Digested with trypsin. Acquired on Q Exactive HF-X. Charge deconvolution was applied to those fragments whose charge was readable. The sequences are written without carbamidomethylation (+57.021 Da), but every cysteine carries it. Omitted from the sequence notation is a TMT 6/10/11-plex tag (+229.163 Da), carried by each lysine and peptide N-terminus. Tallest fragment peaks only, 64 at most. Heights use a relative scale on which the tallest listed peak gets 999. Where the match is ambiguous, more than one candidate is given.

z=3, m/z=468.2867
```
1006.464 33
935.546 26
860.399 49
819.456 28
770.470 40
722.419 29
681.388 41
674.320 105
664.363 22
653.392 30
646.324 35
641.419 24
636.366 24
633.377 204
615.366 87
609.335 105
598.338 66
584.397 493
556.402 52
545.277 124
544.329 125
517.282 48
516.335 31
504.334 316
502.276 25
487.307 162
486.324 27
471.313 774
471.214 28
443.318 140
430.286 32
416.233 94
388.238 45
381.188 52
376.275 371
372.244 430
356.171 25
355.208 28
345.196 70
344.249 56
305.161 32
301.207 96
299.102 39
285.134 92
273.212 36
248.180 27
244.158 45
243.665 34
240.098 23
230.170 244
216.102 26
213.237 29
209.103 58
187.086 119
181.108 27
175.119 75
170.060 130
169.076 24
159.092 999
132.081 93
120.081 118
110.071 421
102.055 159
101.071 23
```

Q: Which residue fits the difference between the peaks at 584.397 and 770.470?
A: The spacing comes out at 186.073. That corresponds to tryptophan (W), residue mass 186.079.

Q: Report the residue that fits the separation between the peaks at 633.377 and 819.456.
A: The gap is 186.079, which matches tryptophan (W), residue mass 186.079.

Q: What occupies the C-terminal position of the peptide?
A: Residue: lysine (K).

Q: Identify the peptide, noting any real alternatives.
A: AAVLWEQK
Conf.: 0.99

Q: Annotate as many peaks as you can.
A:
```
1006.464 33 none
935.546 26 none
860.399 49 none
819.456 28 y4
770.470 40 b5
722.419 29 none
681.388 41 none
674.320 105 none
664.363 22 none
653.392 30 none
646.324 35 none
641.419 24 none
636.366 24 none
633.377 204 y3
615.366 87 y3-18
609.335 105 none
598.338 66 none
584.397 493 b4
556.402 52 a4
545.277 124 none
544.329 125 none
517.282 48 none
516.335 31 none
504.334 316 y2
502.276 25 none
487.307 162 y2-17
486.324 27 y2-18
471.313 774 b3
471.214 28 none
443.318 140 a3
430.286 32 none
416.233 94 none
388.238 45 none
381.188 52 none
376.275 371 y1
372.244 430 b2
356.171 25 none
355.208 28 none
345.196 70 none
344.249 56 a2
305.161 32 none
301.207 96 b1
299.102 39 none
285.134 92 none
273.212 36 a1
248.180 27 none
244.158 45 y2-17^2
243.665 34 none
240.098 23 none
230.170 244 cleaved tag
216.102 26 none
213.237 29 none
209.103 58 none
187.086 119 none
181.108 27 none
175.119 75 none
170.060 130 none
169.076 24 none
159.092 999 imm W
132.081 93 none
120.081 118 none
110.071 421 none
102.055 159 imm E
101.071 23 imm Q
```

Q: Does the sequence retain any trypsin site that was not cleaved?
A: No site was missed.